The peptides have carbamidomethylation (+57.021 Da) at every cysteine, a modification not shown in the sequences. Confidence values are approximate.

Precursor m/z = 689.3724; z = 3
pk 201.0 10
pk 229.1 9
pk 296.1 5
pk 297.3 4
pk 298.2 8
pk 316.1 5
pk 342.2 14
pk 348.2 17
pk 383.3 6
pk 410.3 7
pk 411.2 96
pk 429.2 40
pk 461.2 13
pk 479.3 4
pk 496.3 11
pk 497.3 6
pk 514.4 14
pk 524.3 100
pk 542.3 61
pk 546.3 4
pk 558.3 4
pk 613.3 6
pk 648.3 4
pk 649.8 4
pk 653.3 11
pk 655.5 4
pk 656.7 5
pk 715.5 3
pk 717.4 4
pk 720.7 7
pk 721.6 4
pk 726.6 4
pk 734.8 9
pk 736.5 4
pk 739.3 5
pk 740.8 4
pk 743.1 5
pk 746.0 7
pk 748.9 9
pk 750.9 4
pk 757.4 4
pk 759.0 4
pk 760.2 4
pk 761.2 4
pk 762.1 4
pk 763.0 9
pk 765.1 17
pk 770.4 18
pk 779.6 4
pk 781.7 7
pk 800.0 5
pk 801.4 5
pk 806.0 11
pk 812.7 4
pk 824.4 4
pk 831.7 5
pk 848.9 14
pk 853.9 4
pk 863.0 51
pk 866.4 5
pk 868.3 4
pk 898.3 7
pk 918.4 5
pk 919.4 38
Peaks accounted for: 201.0 a2 | 229.1 b2 | 342.2 b3 | 734.8 y13 2+ | 770.4 y14 2+ | 806.0 y15 2+ | 863.0 y16 2+ | 919.4 y17 2+
Suggested sequence: DLINAATYSVIEEGKTLTK (fairly high, 90%)
PTMs: none
Chemical formula: C91H152N22O32
Precursor mass error: +0.5 ppm
Explained intensity: 21%
Cleavages seen: 5 of 18
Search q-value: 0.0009
Protein match: Isocitrate dehydrogenase [NAD] subunit 1, mitochondrial (idh1, O13696)
Location: 316-334
Neutral mass: 2065.095 Da
Residues whose order the peaks leave open: D1-L2, T7-K19

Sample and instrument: Sample organism: Schizosaccharomyces pombe OY26. The sample: strain: oy26; material: whole cell lysate; extract: in-gel digest with AspN. enzyme=Asp-N. Acquisition details: instrument LTQ Orbitrap Elite, fragmentation CID. Fragment m/z values are accurate only to about 0.5.